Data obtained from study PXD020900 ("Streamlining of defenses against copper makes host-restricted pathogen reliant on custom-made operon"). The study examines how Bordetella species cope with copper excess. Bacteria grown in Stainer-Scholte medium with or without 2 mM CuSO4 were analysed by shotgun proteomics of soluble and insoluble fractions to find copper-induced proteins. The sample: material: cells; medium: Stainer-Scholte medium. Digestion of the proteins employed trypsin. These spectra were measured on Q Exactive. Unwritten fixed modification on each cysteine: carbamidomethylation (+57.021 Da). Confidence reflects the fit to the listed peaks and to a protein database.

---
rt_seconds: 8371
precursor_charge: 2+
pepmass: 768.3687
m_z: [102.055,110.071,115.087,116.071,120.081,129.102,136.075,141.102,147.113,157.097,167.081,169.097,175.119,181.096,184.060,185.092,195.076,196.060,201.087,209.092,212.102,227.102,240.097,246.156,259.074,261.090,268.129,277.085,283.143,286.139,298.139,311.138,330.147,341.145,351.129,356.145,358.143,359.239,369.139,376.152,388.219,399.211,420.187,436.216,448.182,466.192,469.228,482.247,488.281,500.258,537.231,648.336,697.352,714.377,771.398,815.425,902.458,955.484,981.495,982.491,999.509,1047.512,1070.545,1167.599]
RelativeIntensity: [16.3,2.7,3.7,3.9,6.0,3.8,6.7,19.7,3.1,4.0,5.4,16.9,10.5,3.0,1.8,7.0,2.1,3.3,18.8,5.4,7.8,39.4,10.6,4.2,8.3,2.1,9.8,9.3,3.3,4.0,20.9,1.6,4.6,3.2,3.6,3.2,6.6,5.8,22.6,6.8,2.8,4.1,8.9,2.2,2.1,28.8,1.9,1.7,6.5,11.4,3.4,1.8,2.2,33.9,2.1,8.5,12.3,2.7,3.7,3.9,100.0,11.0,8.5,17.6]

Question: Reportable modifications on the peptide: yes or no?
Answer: The answer is yes: cyclisation to pyroglutamate on the N-terminus.

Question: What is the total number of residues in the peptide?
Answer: The peptide has 15 residues.

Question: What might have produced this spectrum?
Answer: (pyro)-QGAEPAPSTPEELAR [99%]

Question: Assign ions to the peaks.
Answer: 175.12 [y1], 246.16 [y2], 359.24 [y3], 488.28 [y4], 714.38 [y6], 815.43 [y7], 902.46 [y8], 999.51 [y9], 500.26 [y9^2], 1070.55 [y10], 1167.60 [y11], 240.10 [b3], 369.14 [b4], 466.19 [b5], 537.23 [b6], 697.35 [y6-NH3], 399.21 [y7-H2O^2], 981.50 [y9-H2O], 982.49 [y9-NH3], 351.13 [b4-H2O], 448.18 [b5-H2O], 212.10 [a3], 341.15 [a4], 141.10 [int PA-CO], 157.10 [int PS-CO], 167.08 [int PS-H2O], 169.10 [int PA], 185.09 [int PS], 201.09 [int AE], 209.09 [int EP-H2O], 227.10 [int EP], 268.13 [int PST-H2O], 286.14 [int PST], 298.14 [int AEP], 356.15 [int PEE], 469.23 [int PEEL], 102.06 [imm E]

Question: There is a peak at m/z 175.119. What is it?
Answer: m/z 175.119 = y1; the last residue (R), charge 1+.

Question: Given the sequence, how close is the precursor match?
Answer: theoretical_mz=768.3705; error=-2.3 ppm.

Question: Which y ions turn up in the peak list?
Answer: y1, y2, y3, y4, y6, y7, y8, y9, y10 and y11.